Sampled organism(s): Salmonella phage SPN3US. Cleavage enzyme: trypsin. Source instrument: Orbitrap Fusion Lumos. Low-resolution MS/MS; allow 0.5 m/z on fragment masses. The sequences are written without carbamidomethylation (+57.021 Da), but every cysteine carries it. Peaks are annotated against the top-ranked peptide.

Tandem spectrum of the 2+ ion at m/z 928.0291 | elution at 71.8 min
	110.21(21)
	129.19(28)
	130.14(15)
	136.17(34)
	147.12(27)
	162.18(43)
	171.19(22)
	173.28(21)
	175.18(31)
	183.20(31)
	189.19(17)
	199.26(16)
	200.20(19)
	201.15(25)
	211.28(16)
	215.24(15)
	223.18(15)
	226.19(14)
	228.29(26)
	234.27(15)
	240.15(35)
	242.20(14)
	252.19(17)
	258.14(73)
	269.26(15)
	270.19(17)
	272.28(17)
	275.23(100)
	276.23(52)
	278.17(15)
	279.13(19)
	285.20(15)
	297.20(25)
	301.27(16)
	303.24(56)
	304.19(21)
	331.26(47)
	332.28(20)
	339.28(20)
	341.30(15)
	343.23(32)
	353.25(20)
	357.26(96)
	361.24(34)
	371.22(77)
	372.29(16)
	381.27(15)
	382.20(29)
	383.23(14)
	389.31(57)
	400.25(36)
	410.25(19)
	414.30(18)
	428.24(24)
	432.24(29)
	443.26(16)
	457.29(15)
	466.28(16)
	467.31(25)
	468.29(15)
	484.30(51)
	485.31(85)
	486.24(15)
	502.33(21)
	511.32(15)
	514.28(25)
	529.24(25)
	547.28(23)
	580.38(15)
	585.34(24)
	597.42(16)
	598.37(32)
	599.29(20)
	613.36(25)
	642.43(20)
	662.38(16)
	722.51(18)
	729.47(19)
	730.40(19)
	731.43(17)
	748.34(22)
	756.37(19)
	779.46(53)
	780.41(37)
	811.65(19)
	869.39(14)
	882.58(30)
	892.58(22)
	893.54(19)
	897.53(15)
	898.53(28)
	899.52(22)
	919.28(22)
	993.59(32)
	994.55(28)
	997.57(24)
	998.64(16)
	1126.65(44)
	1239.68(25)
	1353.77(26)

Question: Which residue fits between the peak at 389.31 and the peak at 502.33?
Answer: The separation is 113.02, consistent with leucine or isoleucine (L/I) at residue mass 113.08.

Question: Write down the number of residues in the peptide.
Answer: Peptide length = 17 residues.

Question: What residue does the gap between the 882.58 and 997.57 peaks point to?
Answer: The distance between the peaks is 114.99, which fits the residue mass of aspartate (D), 115.03.

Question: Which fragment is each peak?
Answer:
357.26,y3
485.31,y4
371.22,b4-18
258.14,b3-18
389.31,b4
484.30,b5-18
1126.65,y10
361.24,a4
598.37,y5 or b6-18
882.58,y8
129.19,y1-18
147.12,y1
1353.77,y12
467.31,y4-18
1239.68,y11 or b12-18
997.57,y9
919.28,parent-18^2+
502.33,b5
339.28,y3-18
729.47,b7
811.65,y7
189.19,b2
372.29,b4-18 13C
998.64,y9 13C
486.24,y4 13C
580.38,y5-18
242.20,y2-18

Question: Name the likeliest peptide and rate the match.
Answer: TSSLINIEDANVIKPLK
Conf.: 0.99

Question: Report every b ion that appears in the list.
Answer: b2, b4, b5 and b7.

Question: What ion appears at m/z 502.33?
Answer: You are looking at b5 at m/z 502.33, which corresponds to the first 5 residues (TSSLI), charge 1+.

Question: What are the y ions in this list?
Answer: y1, y3, y4, y7, y8, y9, y10 and y12.

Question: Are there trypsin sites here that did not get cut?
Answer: None present.